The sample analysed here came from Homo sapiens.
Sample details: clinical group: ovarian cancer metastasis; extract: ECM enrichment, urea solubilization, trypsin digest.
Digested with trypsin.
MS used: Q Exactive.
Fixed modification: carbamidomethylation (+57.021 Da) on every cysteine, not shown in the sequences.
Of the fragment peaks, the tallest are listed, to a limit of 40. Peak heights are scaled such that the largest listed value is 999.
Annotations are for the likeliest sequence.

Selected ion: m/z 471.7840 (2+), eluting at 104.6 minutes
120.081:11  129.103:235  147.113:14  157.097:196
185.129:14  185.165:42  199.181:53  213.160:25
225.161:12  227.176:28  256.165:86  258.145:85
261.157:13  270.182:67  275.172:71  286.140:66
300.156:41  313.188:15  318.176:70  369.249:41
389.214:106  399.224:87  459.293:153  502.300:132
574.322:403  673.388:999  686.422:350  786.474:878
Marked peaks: 147.113 (y(1) +K), 275.172 (y(2) +Q), 459.293 (y(4) +AL), 574.322 (y(5) +D), 673.388 (y(6) +V), 786.474 (y(7) +L), 157.097 (b(1) +(carb)-I), 270.182 (b(2) +L), 369.249 (b(3) +V), 258.145 (y(2)-NH3), 129.103 (a(1)), 185.129 (int AL), 185.165 (int LV-CO), 213.160 (int LV), 286.140 (int VDA), 300.156 (int DAL), 313.188 (int ALQ), 399.224 (int LVDA)
Candidate sequences: {"(carb)-ILVDALQK": 0.90}
Modifications: carbamylation on the N-terminus
Molecular formula: C42H75N11O13
Precursor error: -1.2 ppm
Explained intensity: 80%
Organism: Homo sapiens
Precursor neutral mass: 941.553 Da
Residues the ladder does not order: A5-L6